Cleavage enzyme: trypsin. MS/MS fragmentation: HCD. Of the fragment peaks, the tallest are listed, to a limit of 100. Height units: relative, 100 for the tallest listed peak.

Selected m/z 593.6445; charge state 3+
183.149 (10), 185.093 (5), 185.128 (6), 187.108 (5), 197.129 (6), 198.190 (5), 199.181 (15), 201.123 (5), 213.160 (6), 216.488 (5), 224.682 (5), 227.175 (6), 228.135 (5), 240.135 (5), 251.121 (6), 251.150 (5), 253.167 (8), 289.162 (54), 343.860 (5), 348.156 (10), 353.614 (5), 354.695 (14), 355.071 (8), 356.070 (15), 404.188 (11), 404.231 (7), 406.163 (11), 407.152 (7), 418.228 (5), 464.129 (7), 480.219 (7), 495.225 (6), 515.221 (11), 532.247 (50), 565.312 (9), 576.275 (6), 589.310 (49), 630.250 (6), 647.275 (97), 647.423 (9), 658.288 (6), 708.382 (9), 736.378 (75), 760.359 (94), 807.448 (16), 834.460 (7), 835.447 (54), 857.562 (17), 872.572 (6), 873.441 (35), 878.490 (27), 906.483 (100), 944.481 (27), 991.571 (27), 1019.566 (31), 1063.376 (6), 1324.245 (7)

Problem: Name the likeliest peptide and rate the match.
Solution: IRFGDFVALLDQDNR
Reliability: 99%

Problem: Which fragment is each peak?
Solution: 185.128 internal-AL | 199.181 internal-LL-CO | 227.175 internal-LL | 253.167 b2-NH3 | 289.162 y2 | 404.188 y3 | 418.228 b7^2 | 515.221 y4-NH3 | 532.247 y4 | 589.310 b5 | 630.250 y5-NH3 | 647.275 y5 | 708.382 a6 | 736.378 b6 | 760.359 y6 | 807.448 a7 | 835.447 b7 | 873.441 y7 | 878.490 a8 | 906.483 b8 | 944.481 y8 | 991.571 a9 | 1019.566 b9

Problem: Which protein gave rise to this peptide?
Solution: DUF4438 domain-containing protein (CT1979, Q8KB19), residues 231 to 245.

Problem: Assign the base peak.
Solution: m/z 906.483 is labelled b8, which refers to the first 8 residues (IRFGDFVA), charge 1+.

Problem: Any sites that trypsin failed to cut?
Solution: The sequence shows 1: after R2.